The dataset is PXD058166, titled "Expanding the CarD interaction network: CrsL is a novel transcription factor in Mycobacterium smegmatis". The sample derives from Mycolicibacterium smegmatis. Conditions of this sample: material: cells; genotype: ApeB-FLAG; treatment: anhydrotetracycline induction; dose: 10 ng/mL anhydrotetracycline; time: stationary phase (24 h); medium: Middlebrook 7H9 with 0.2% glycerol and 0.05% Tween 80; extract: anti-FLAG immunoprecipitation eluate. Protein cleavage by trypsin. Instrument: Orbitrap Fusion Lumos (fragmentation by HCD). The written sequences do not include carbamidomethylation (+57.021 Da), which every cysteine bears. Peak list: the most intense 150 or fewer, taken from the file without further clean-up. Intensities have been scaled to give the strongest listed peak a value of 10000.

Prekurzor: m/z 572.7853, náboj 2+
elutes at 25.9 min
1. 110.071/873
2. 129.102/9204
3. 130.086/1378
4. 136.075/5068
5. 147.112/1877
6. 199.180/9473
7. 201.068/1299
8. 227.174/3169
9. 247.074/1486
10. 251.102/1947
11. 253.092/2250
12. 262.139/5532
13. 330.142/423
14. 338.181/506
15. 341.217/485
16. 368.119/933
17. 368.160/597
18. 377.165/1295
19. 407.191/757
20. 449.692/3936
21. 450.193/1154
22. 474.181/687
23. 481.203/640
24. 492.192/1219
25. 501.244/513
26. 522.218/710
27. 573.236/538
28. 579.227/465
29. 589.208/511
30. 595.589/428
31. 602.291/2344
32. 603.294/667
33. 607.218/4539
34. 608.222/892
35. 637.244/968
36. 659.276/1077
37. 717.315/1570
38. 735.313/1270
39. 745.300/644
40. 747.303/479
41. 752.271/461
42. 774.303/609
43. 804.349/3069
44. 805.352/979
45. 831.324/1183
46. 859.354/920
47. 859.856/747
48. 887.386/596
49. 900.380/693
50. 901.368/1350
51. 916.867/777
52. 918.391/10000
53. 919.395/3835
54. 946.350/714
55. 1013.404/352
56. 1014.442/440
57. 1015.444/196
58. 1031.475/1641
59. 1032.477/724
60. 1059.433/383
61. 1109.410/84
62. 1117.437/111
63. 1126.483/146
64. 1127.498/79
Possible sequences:
#1 ILNSDTYYR: 99%
Modifications: none
Molecular formula: C51H77N13O17
Monoisotopic mass: 1143.5560 Da
Matched intensity: 45%
Cleavages seen: 7 of 8
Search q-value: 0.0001
Neutral mass: 1143.556 Da
Residues whose order the peaks leave open: Y8-R9
Labelled peaks: Imm-Y 136.075 | a2 199.180 | b2 227.174 | y2 338.181 | b3 341.217 | y3 501.244 | y4 602.291 | y4 iso1 603.294 | y5 717.315 | y6 804.349 | y6 iso1 805.352 | y7-18 900.380 | y7-17 901.368 | y7 918.391 | y7 iso1 919.395 | y8-17 1014.442 | y8-17 iso1 1015.444 | y8 1031.475 | y8 iso1 1032.477